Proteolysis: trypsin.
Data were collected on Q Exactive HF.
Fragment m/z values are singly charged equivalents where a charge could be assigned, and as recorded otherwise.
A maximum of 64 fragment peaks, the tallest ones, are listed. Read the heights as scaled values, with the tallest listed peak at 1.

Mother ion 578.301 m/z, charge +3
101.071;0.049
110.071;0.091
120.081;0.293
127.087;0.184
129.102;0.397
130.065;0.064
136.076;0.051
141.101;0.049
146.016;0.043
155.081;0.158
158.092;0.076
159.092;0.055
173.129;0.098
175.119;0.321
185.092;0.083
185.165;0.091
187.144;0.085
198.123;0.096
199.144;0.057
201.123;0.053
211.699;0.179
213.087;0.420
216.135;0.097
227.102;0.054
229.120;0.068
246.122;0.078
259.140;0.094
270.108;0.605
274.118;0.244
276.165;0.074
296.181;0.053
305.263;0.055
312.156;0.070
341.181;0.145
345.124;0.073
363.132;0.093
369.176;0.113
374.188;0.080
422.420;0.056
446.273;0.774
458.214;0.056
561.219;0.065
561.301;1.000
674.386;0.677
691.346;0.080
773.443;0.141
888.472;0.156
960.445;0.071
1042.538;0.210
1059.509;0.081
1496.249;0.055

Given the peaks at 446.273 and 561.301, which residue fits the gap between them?
Here the gap is 115.028, a match for aspartate (D) with its residue mass of 115.027.

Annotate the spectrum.
175.12: y1; 276.17: y2; 446.27: y4; 561.30: y5; 674.39: y6; 773.44: y7; 888.47: y8; 1042.54: y10; 216.14: b2; 691.35: b6; 960.45: b9; 1059.51: b10; 158.09: y1-NH3; 259.14: y2-NH3; 198.12: b2-H2O; 127.09: GP-CO internal; 155.08: GP internal; 185.09: PD-CO internal; 201.12: ID-CO internal; 213.09: PD internal; 229.12: ID internal; 270.11: GPD internal; 312.16: PDV internal; 345.12: M(ox)NT-H2O internal; 363.13: M(ox)NT internal; 369.18: GPDV internal

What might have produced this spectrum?
SKM(ox)NTIGPDVIDGLTR (secure, 98%)

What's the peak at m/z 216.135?
Ion: b2. m/z: 216.135. Corresponds to the first 2 residues (SK), charge 1+.